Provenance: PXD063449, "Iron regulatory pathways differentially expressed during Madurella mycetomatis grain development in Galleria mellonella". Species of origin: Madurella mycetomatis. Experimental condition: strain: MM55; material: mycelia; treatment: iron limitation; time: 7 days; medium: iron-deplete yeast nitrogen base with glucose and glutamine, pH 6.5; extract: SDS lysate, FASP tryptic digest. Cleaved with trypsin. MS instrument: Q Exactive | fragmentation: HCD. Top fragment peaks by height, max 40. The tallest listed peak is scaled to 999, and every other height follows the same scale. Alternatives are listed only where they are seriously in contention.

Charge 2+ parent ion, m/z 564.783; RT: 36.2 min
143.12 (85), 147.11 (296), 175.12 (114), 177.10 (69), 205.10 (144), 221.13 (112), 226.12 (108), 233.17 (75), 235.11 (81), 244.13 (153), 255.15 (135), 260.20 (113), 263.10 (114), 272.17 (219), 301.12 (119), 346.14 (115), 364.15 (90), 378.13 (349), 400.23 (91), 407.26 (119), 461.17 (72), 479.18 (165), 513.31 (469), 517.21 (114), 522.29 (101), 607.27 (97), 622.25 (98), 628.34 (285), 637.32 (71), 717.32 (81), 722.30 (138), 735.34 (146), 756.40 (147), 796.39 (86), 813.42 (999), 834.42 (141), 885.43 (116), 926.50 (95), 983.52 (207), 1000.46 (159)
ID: KDTFDDFIK (confidence 99%)
Modifications: none
Formula: C52H77N11O17
Theoretical neutral mass: 1127.5499 Da
Share of listed intensity explained: 34%
Bonds covered: 7 of 8
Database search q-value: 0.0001
Protein match: Protein disulfide-isomerase (MMYC01_208773, A0A175VSH5)
Residues: 28-36
Precursor neutral mass: 1127.551 Da
Residues whose order the peaks leave open: T3-F4
Labelled peaks: 378.13 is int. FDD, 147.11 is y1, 479.18 is int. DTFD, 1000.46 is y8, 244.13 is b2, 722.30 is b6, 407.26 is y3, 885.43 is y7, 346.14 is int. DTF-H2O, 260.20 is y2, 226.12 is b2-H2O, 522.29 is y4, 607.27 is b5, 364.15 is int. DTF, 637.32 is y5